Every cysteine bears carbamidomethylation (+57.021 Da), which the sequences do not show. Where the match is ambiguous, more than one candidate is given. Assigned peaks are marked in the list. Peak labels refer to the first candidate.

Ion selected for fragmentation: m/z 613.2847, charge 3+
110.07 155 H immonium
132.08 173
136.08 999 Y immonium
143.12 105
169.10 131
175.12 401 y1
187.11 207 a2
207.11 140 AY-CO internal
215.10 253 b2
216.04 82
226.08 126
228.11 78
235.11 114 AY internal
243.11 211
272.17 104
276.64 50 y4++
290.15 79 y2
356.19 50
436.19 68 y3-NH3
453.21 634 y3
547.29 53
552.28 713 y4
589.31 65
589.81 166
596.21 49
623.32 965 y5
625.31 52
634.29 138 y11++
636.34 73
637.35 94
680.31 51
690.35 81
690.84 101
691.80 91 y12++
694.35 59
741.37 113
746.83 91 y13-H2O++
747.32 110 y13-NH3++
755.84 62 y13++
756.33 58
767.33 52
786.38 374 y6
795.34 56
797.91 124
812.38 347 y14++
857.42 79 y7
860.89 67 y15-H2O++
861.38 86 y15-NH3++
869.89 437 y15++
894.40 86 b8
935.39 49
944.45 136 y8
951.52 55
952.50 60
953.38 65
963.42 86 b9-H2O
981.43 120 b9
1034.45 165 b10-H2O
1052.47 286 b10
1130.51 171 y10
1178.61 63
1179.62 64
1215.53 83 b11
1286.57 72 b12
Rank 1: VDLQDHGESAYAVYDR (very strong)
Theoretical neutral mass: 1836.8279 Da; Explained intensity: 75%; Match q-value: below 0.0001; Organism: Mus musculus

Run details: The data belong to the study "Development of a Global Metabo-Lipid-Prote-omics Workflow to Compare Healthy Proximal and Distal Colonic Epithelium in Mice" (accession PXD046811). Sampled organism(s): Mus musculus. The sample: genotype: wild type; health: healthy. Digestion was done with trypsin. The instrument in this experiment was Q Exactive HF-X; ions were fragmented by HCD.